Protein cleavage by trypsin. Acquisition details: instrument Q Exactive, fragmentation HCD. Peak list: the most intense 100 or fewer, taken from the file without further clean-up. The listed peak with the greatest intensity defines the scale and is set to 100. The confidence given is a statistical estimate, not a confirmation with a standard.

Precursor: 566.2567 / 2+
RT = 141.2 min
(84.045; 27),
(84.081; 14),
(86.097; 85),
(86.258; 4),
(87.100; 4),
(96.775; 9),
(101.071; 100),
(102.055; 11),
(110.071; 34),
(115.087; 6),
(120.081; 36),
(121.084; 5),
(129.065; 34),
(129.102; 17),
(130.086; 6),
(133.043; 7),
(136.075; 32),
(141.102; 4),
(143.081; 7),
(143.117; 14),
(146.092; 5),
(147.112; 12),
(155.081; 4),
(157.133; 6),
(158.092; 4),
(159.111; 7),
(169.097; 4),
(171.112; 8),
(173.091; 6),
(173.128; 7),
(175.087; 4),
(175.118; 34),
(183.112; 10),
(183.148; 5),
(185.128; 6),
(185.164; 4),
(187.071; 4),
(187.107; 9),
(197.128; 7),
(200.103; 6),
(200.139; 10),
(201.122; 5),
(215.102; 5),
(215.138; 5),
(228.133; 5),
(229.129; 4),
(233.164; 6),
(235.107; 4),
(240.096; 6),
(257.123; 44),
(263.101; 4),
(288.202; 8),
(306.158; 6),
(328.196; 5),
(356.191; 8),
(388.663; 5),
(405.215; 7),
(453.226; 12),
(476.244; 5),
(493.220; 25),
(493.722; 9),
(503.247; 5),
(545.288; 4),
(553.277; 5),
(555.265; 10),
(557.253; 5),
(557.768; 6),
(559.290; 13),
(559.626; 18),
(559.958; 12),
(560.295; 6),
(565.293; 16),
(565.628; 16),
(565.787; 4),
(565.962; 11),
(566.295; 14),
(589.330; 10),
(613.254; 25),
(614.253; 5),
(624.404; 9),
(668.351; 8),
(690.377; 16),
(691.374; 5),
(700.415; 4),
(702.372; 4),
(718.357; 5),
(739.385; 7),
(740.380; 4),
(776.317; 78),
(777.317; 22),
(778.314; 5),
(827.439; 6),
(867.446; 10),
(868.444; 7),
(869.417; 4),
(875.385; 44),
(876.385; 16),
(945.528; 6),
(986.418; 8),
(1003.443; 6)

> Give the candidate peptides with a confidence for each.
#1 GAQVYC[+57.0215]FMR (prob. 0.99)

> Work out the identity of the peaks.
a2 101.071; y5 776.317; b3 257.123; y6 875.385; immonium F 120.081; y1 175.118; b2 129.065; immonium Y 136.075; immonium Q-NH3 84.045; y4 613.254; y5 iso1 777.317; y6 iso1 876.385; y3 453.226; int QV-CO 200.139; b4 356.191; y7-NH3 986.418; immonium C(cam) 133.043; int AQ 200.103; y7 1003.443; y2 306.158; b3-NH3 240.096; y4 iso1 614.253; y5^2+ 388.663; p-H2O^2+ 557.253; int QV 228.133; y5 iso2 778.314; immonium F iso1 121.084; a4 328.196; a3 229.129; y1-NH3 158.092

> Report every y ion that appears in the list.
y1, y2, y3, y4, y5, y6 and y7.

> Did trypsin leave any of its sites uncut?
Missed sites: 0.